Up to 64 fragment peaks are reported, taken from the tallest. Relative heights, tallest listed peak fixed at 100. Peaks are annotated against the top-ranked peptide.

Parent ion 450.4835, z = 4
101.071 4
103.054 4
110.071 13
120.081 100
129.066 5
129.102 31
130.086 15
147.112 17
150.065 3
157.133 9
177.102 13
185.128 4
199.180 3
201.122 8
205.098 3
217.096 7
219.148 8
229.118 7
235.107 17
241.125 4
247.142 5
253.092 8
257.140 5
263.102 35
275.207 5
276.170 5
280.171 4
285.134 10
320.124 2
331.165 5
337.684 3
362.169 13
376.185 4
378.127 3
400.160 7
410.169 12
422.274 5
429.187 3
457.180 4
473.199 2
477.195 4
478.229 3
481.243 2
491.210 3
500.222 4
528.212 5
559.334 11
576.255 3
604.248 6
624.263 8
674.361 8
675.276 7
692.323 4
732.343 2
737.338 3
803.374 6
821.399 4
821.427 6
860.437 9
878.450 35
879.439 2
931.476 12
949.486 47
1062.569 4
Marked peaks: 120.081 (F immonium), 949.486 (y8+), 263.102 (b2+), 878.450 (y7+), 129.102 (y1-H2O+), 235.107 (a2+), 147.112 (y1+), 130.086 (y1-NH3+), 177.102 (GF-CO internal), 362.169 (DFV internal), 110.071 (H immonium), 410.169 (b3+), 931.476 (y8-H2O+), 559.334 (y4+), 285.134 (HF internal), 157.133 (LA-CO internal), 860.437 (y7-H2O+), 253.092 (DH internal), 219.148 (FV-CO internal), 624.263 (b5+), 674.361 (y5+), 201.122 (DL-CO internal), 229.118 (DL internal), 400.160 (FDH internal), 821.427 (y6+), 422.274 (y3+), 247.142 (FV internal), 275.207 (y2+), 276.170 (FK internal), 257.140 (HF-CO internal), 129.066 (AG internal), 101.071 (AG-CO internal), 185.128 (LA internal), 457.180 (GFDH internal), 280.171 (y4++), 477.195 (DFVD internal), 1062.569 (y9+), 337.684 (y5++), 205.098 (GF internal), 320.124 (GFD internal)
Leading candidate: FDFVDLLAGFDHFKK
Est. probability: 0.99
Close rivals: nothing close
Mods: none | Formula: C88H123N19O22 | Theoretical neutral mass: 1797.9090 Da | Protein match: homoisocitrate dehydrogenase (DASC09_055680, A0AAV5QU33) | Position in protein: 58-72

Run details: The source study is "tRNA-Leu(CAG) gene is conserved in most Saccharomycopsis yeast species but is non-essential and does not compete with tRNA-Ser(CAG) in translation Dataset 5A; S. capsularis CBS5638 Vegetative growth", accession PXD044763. The analysed material came from Saccharomycopsis capsularis. Experimental condition: strain: CBS5638; material: cells; time: 3 days (vegetative growth); medium: YPD agar. Proteins were digested with trypsin. Note that the instrument was Q Exactive. The peak lists were processed by MaxQuant, which moves fragments of known charge to their 1+ m/z.